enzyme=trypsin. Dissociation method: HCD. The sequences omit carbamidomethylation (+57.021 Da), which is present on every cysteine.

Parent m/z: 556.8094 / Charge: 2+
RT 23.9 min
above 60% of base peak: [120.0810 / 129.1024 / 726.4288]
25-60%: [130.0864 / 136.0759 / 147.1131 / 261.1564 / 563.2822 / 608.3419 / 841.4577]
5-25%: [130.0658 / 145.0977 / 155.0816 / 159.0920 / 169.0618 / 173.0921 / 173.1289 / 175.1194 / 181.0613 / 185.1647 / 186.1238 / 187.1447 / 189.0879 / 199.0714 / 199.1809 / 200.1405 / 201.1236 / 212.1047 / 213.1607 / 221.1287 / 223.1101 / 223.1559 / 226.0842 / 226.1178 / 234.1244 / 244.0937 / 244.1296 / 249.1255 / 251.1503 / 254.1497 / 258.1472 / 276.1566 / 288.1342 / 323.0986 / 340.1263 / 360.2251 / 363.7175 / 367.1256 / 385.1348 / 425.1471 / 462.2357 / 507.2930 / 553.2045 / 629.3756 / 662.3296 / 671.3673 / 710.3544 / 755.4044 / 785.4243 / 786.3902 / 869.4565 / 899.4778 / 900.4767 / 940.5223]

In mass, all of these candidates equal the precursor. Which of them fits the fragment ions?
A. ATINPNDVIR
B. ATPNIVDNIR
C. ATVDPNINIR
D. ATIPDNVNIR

The answer is ATVDPNINIR, option C. b and y ions that find a matching peak: 3 for A, 3 for B, 7 for C and 3 for D.

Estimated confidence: confident, 99%
Peak identities:
| m/z | ion |
|---|---|
| 145.0977 | a2 |
| 155.0816 | b2-H2O |
| 173.0921 | b2 |
| 175.1194 | y1 |
| 254.1497 | b3-H2O |
| 363.7175 | y6^2 |
| 629.3756 | y5 |
| 726.4288 | y6 |
| 841.4577 | y7 |
| 940.5223 | y8 |